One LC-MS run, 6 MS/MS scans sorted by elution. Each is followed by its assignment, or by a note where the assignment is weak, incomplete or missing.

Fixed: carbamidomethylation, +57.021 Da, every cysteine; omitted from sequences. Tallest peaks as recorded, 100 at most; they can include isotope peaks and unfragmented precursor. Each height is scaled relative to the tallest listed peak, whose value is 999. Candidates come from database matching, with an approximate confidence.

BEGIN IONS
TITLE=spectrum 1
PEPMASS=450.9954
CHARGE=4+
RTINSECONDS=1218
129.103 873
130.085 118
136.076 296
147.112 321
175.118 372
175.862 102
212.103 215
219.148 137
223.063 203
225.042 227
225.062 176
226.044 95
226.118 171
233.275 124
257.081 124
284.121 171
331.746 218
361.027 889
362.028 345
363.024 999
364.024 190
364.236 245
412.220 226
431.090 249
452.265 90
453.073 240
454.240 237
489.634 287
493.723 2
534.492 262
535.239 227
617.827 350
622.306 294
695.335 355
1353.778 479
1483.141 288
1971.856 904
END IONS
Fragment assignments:
m/z 175.118: y1
m/z 695.335: y5
m/z 412.220: y6²⁺
m/z 617.827: y10²⁺
m/z 454.240: b4
m/z 226.118: b2-NH3
m/z 136.076: imm(Y)
Top candidate: KNPNLPADKKIEYDR [probable, 90%]
Formula: C79H129N23O25 | Explained intensity: 18% | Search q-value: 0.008

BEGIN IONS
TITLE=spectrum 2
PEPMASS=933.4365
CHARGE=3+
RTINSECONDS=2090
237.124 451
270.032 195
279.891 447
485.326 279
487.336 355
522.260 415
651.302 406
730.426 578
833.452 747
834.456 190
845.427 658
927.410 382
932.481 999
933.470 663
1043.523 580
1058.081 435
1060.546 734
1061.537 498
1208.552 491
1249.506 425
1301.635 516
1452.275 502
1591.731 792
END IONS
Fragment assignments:
m/z 487.336: y4
m/z 730.426: y6
m/z 1060.546: y9
m/z 522.260: b4
m/z 651.302: b5
m/z 1043.523: y9-NH3
m/z 237.124: a2
Top candidate: TYKEESELVEGEENTQSDQDIARK [probable, 90%]
Formula: C115H184N32O49 | Explained intensity: 30% | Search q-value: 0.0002

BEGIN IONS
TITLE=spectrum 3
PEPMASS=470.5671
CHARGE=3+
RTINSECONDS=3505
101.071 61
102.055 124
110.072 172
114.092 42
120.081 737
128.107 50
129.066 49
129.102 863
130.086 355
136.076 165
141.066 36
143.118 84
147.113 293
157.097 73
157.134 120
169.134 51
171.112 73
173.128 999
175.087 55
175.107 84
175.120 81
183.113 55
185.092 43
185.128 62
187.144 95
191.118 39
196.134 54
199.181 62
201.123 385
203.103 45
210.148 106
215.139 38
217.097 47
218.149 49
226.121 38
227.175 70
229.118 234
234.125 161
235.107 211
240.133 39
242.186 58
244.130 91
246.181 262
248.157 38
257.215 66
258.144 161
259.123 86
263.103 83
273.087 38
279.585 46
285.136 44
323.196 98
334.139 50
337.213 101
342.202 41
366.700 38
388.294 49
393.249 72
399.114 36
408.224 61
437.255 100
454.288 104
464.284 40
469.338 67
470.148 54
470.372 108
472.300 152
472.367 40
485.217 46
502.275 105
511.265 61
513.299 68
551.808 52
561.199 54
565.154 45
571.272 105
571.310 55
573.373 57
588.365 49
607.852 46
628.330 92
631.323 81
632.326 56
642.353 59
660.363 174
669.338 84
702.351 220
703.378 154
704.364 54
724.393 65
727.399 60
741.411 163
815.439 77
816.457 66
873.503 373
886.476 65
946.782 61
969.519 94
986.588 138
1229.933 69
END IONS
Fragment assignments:
m/z 147.113: y1
m/z 218.149: y2
m/z 183.113: y3²⁺
m/z 502.275: y4
m/z 631.323: y5
m/z 702.351: y6
m/z 815.439: y7
m/z 408.224: y7²⁺
m/z 886.476: y8
m/z 129.102: y1-H2O
m/z 130.086: y1-NH3
m/z 201.123: y2-NH3
m/z 234.125: a2
m/z 334.139: int. DFA
m/z 102.055: imm(E)
m/z 110.072: imm(H)
m/z 120.081: imm(F)
m/z 632.326: y5 13C
Top candidate: NFDFAIAEHFAK [confident, 99%]
Formula: C67H92N16O18 | Explained intensity: 34% | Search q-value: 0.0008

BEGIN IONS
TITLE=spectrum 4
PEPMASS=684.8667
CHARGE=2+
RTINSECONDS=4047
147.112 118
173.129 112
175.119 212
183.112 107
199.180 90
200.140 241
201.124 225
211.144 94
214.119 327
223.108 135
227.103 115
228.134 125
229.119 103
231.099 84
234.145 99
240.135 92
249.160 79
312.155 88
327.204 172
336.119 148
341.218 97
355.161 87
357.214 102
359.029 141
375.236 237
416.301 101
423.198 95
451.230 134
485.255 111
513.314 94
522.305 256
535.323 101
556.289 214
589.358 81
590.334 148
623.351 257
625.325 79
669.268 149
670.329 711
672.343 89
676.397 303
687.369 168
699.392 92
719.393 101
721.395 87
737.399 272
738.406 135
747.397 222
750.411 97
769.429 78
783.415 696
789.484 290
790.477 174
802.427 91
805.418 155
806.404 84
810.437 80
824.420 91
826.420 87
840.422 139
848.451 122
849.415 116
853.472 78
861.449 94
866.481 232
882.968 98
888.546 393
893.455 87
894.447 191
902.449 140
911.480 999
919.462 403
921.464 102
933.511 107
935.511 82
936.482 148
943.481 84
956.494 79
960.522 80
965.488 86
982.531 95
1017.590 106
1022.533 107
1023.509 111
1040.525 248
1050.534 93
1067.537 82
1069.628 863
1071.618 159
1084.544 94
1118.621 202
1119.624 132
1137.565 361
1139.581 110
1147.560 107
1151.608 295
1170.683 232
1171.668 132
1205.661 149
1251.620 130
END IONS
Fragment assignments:
m/z 147.112: y1
m/z 234.145: y2
m/z 589.358: y5
m/z 676.397: y6
m/z 789.484: y7
m/z 888.546: y8
m/z 1017.590: y9
m/z 1118.621: y10
m/z 1205.661: y11
m/z 223.108: a2
m/z 1119.624: y10 13C
Top candidate: YSTEVLSELLSK [probable, 90%]
Formula: C61H101N13O22 | Explained intensity: 12% | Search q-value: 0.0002

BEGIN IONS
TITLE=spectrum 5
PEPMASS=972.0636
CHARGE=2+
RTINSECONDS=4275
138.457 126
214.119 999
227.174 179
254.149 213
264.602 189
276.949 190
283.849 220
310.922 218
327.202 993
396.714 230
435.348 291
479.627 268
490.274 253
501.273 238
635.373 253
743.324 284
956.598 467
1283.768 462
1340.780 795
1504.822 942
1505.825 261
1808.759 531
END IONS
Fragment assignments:
m/z 1283.768: y11
m/z 1340.780: y12
m/z 214.119: b2
m/z 327.202: b3
Top candidate: VNLIYGNLTPEDILLKK [probable, 90%]
Formula: C90H151N21O26 | Explained intensity: 38% | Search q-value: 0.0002

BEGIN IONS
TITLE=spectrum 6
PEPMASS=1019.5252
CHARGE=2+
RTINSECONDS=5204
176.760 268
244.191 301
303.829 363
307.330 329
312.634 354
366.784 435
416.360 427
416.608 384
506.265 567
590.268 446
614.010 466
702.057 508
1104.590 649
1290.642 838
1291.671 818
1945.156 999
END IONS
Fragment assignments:
m/z 506.265: y4
m/z 1104.590: y10
m/z 1290.642: y12
Top candidate: ITGFTDIGEDILGVTDIMK [possible, 60%]

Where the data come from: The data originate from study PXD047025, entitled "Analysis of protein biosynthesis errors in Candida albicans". Sample: Candida albicans. The study develops mass spectrometry and bioinformatics pipelines to detect low-level amino acid misincorporation across the Candida albicans proteome. It compares a wild-type strain with an engineered strain that misincorporates leucine at high levels at CUG codons. Each lysate was split into 8 gel fractions, and the fractions were reinjected using exclusion lists. Sample details: strain: T0; genotype: wild type; material: cells; medium: YPD; time: exponential phase (OD 1.0-1.5). Digestion was done with trypsin. The spectra were recorded on Q Exactive.